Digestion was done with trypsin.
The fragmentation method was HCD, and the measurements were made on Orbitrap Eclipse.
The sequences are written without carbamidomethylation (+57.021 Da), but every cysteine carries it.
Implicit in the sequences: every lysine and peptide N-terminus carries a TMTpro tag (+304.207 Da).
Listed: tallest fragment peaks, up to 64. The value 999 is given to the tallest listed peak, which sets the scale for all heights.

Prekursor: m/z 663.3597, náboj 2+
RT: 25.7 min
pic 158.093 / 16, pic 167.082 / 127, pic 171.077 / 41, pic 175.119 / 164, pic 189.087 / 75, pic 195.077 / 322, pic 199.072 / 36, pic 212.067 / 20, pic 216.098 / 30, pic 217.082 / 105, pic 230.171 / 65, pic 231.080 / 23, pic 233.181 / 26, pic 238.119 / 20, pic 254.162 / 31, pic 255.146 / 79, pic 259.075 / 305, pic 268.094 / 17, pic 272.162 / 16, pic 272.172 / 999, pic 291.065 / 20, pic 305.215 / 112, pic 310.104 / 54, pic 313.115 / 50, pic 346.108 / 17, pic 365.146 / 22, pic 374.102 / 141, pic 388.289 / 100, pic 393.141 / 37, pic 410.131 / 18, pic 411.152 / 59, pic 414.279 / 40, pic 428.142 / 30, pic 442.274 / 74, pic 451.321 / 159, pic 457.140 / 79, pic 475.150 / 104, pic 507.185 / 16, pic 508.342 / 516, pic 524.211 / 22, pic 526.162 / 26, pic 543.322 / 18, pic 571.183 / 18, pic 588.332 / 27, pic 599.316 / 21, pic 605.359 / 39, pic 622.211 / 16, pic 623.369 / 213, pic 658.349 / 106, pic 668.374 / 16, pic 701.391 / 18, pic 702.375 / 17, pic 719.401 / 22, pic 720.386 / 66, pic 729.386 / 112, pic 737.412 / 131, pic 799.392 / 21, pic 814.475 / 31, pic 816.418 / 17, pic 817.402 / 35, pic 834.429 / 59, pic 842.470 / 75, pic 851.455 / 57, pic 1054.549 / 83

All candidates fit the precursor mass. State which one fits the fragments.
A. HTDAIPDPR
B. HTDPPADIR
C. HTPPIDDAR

A = HTDAIPDPR. For the b and y ions, the match counts are 9 for A, 5 for B and 4 for C.

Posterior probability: 99%
Ions assigned: y2 (272.172), y1 (175.119), b4 (729.386), cleaved tag (305.215), b3 (658.349), b7 (1054.549), y2-17 (255.146), b5 (842.470), b1 (442.274), a1 (414.279), y2-18 (254.162), a5 (814.475), a4 (701.391), b2 (543.322), y1-17 (158.093), y6 (668.374)